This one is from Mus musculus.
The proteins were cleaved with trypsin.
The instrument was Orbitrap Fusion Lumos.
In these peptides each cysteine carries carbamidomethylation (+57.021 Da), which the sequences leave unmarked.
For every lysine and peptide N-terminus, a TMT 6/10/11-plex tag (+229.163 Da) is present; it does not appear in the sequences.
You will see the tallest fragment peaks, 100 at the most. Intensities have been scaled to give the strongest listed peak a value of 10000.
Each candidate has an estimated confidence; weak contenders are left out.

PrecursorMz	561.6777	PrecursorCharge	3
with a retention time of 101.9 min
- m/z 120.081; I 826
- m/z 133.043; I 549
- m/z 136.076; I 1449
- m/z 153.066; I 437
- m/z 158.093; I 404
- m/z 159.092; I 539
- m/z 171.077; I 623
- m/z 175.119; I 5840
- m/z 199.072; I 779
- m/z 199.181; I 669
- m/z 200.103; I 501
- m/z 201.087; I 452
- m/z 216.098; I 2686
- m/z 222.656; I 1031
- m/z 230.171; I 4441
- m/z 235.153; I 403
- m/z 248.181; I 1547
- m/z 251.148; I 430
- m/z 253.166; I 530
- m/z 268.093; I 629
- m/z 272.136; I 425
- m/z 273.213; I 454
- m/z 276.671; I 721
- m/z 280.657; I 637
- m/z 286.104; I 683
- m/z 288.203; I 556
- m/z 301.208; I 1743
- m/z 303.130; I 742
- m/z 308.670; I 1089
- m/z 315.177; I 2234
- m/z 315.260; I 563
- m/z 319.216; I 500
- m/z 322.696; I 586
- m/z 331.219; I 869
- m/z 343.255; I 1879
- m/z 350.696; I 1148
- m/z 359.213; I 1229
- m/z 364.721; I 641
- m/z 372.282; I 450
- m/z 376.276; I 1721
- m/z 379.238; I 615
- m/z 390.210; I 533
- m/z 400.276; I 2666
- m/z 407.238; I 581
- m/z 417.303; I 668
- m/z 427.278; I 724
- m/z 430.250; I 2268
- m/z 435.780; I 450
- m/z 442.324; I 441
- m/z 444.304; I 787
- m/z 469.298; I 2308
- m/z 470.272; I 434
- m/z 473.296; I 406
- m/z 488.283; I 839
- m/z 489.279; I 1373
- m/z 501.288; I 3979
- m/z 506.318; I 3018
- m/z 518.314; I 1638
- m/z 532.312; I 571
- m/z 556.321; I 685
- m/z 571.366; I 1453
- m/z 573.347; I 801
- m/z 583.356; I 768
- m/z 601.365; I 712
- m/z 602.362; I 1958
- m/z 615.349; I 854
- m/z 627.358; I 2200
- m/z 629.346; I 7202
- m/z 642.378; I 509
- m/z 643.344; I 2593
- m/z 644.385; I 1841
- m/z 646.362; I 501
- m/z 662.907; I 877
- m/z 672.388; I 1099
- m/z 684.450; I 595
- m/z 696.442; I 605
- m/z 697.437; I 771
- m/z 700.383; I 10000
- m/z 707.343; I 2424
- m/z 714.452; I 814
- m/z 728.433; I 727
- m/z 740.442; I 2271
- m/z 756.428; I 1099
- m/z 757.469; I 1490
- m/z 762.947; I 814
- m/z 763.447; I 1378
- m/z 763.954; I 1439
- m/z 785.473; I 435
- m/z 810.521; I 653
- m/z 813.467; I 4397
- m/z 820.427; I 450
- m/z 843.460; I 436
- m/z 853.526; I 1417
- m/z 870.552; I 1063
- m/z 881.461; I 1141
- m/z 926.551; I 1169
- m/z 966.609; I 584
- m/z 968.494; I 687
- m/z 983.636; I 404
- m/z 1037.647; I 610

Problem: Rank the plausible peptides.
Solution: EAAQALLLAELRR
Est. probability: 99%

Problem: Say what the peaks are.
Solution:
175.119: y1
331.219: y2
444.304: y3
222.656: y3^2
573.347: y4
644.385: y5
322.696: y5^2
757.469: y6
379.238: y6^2
870.552: y7
435.780: y7^2
983.636: y8
662.907: y12^2
359.213: b1
430.250: b2
501.288: b3
629.346: b4
700.383: b5
813.467: b6
926.551: b7
158.093: y1-NH3
427.278: y3-NH3
556.321: y4-NH3
627.358: y5-NH3
740.442: y6-NH3
853.526: y7-NH3
966.609: y8-NH3
1037.647: y9-NH3
583.356: y10-NH3^2
473.296: a3
672.388: a5
785.473: a6
200.103: internal-AQ
201.087: internal-AE
470.272: internal-AELR
230.171: tag ion
Further peaks fit a co-eluting peptide: IYPYDSLIVTNR/3 at m/z 561.65, with y3 390.210, y4 489.279, b2 506.318, y5 602.362, b5 881.461, b6 968.494